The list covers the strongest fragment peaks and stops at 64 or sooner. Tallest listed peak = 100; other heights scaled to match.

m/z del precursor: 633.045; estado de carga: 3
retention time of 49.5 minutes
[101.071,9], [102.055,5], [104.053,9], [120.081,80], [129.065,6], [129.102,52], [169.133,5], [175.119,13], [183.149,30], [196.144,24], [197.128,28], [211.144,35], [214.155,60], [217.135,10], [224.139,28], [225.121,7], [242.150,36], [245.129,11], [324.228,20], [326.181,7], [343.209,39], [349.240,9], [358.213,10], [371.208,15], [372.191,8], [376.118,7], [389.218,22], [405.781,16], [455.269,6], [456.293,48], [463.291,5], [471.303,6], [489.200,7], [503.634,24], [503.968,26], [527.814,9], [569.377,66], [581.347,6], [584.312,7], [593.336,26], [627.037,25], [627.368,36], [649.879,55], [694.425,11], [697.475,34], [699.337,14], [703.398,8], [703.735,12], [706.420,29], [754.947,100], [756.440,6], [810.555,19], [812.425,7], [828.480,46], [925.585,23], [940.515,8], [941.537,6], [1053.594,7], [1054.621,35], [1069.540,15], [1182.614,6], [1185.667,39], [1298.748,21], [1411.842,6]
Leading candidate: QLFPLLMEDLKILPAR
Probability correct: 0.90
Monoisotopic mass: 1896.0907 Da | Intensity explained: 88% | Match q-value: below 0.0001 | From protein: ROK family protein (Amuc_1094, B2UR35) | Protein positions: 280-295 | Organism: Akkermansia muciniphila | Stretches of unproven order: Q1-L2, P14-A15
Fragment matches:
754.947,y13²⁺
120.081,imm. F
569.377,y5
214.155,a2
649.879,y11²⁺
456.293,y4
828.480,y14²⁺
1185.667,y10
343.209,y3
627.368,prec-NH3³⁺
242.150,b2
211.144,PL internal
1054.621,y9
697.475,y6
183.149,PL-CO internal
706.420,y12²⁺
224.139,b2-H2O
593.336,y10²⁺
503.968,y13³⁺ isotope
627.037,prec-H2O³⁺
503.634,y13³⁺
925.585,y8
389.218,b3
1298.748,y11
324.228,PLL internal
810.555,y7
405.781,y7²⁺
1069.540,b9-H2O
371.208,b3-H2O
699.337,PLLMED internal
175.119,y1
245.129,FP internal
694.425,b6-H2O
217.135,FP-CO internal
358.213,LFP internal
101.071,a1
527.814,y9²⁺
349.240,y6²⁺
104.053,imm. M
372.191,b3-NH3
584.312,PLLME internal
326.181,y3-NH3
376.118,MED internal
225.121,b2-NH3
489.200,LMED internal
1182.614,b10-H2O
455.269,PLLM internal
581.347,b5-H2O
1411.842,y12
463.291,y8²⁺
102.055,imm. E

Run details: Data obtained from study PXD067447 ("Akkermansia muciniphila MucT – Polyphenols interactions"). Sample organism: Akkermansia muciniphila ATCC BAA-835. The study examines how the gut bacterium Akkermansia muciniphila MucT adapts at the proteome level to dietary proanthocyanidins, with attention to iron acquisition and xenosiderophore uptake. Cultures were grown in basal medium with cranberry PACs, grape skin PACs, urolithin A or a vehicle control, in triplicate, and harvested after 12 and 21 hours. Sample conditions: strain: MucT (ATCC BAA-835); material: cells; medium: basal medium; treatment: vehicle control; time: 21 h. Proteolytic enzyme: trypsin. Instrument and fragmentation method: Orbitrap Exploris 480, HCD.